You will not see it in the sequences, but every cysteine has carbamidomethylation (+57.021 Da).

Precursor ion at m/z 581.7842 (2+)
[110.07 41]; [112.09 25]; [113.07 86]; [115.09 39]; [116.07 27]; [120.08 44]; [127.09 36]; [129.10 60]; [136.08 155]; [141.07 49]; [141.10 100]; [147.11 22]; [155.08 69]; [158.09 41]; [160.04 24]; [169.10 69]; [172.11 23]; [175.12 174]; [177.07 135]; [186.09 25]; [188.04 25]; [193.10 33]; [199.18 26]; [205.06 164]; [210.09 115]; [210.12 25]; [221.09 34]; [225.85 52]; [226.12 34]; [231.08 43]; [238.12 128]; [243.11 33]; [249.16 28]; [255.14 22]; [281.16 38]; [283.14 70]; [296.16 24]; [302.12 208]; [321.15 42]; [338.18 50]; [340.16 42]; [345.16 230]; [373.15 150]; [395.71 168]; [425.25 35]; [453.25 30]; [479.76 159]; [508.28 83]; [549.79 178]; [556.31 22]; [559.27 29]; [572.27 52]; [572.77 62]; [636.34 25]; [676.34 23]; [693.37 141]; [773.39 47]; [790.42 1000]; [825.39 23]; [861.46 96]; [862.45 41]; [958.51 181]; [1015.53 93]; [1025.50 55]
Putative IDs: {"M[Oxidation]GPAPGQGLYR": 0.99}
Modifications: oxidation on M1
Monoisotopic mass: 1161.5601 Da
Share of listed intensity explained: 79%
Bond coverage: 9 of 10
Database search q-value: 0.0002
Species: Homo sapiens
Neutral mass: 1161.554 Da
Peak annotations: 790.42 y7 | 345.16 a4 | 302.12 b3 | 958.51 y9 | 549.79 p-CH4SO++ | 175.12 y1 | 395.71 y7++ | 205.06 b2 | 479.76 y9++ | 136.08 imm. Y | 373.15 b4 | 693.37 y6 | 177.07 a2 | 238.12 b3-CH4SO | 141.10 int PA-CO | 861.46 y8 | 1015.53 y10 | 508.28 y4 | 283.14 int PGQ | 155.08 int GP | 169.10 int PA | 338.18 y2 | 141.07 b2-CH4SO | 773.39 y7-NH3 | 340.16 int PGQG | 321.15 y2-NH3 | 158.09 y1-NH3 | 127.09 int GP-CO | 226.12 int GPA | 243.11 int GQG | 453.25 int PGQGL | 636.34 y5 | 112.09 imm. R-NH3 | 186.09 int GQ | 825.39 b9 | 676.34 y6-NH3

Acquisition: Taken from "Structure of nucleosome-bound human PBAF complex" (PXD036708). Material from Homo sapiens was analysed. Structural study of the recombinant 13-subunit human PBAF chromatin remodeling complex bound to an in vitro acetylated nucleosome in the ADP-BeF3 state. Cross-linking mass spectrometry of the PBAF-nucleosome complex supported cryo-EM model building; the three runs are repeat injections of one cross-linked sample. PBAF (expressed in Expi293F cells) mixed 1:1 with acetylated nucleosome plus ADP-BeF3, cross-linked with DSS, acetone precipitated, reduced, alkylated, trypsin digested, C18 desalted; EASY-nLC, Q Exactive DDA, pLink2 analysis. Sample conditions: strain: Expi293F; material: purified recombinant PBAF complex bound to acetylated nucleosome; treatment: DSS cross-linking with ADP-BeF3. The digest was prepared with trypsin. Spectra were acquired by HCD fragmentation; the instrument was Q Exactive.